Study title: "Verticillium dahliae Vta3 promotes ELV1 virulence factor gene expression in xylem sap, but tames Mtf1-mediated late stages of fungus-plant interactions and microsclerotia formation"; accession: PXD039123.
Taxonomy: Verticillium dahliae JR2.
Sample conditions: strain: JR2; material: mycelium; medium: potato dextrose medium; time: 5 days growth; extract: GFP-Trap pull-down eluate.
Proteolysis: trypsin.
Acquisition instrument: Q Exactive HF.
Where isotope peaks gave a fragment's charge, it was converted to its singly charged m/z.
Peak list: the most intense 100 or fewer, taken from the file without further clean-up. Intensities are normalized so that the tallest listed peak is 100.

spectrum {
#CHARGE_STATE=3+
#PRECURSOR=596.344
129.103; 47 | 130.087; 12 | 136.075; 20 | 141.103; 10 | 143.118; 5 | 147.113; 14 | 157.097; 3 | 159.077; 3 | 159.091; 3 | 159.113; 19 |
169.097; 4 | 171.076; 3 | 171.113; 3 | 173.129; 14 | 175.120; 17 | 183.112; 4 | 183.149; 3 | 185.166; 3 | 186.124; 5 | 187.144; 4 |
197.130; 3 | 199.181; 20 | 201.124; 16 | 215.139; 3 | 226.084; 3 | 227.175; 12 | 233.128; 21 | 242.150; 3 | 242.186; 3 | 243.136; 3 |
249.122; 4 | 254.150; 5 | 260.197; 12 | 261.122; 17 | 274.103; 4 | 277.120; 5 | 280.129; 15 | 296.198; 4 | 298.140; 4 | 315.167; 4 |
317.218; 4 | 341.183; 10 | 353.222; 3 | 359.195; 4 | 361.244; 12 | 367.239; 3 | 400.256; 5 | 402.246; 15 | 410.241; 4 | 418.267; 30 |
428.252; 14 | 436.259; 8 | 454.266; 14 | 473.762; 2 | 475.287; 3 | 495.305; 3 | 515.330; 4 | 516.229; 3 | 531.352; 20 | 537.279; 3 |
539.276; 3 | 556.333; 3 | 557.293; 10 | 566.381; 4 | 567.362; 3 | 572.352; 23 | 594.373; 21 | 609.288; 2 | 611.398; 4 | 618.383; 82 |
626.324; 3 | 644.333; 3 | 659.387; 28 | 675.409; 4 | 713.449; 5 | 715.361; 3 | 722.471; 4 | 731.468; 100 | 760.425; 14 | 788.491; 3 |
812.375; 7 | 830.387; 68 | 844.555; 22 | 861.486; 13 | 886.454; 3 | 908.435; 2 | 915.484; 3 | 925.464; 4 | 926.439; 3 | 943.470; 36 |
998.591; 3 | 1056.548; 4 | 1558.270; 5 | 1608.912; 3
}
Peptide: [+57.0215]-EKIESADLILSIGTLK
Conf.: more likely than not
Competing matches: EK[+57.0215]IESADLILSIGTLK [less likely]
These differ only in where the modification sits.
Fragment matches (best match): y7 731.47; y6 618.38; b7 830.39; y1-H2O 129.10; b8 943.47; y4 418.27; y11^2+ 572.35; y8 844.56; y5 531.35; internal LI-CO 199.18; y4-NH3^2+ 201.12; y1 147.11; b3 428.25; y1-NH3 130.09; internal LI 227.18; y3 361.24; y2 260.20; b4 557.29; b7-H2O 812.38; y7-H2O 713.45; internal IG-CO 143.12; a3 400.26; b8-H2O 925.46; internal SIGT 359.20; b2 315.17; internal SAD 274.10; b2-NH3 298.14; b9 1056.55; b3-H2O 410.24; internal TL-CO 187.14; internal TL 215.14; b5 644.33; internal IG 171.11; b5-H2O 626.32; a1 159.08; y2-H2O 242.19; b6 715.36; b8-NH3 926.44; b4-H2O 539.28; internal IE 243.14; a8 915.48; internal TL-H2O 197.13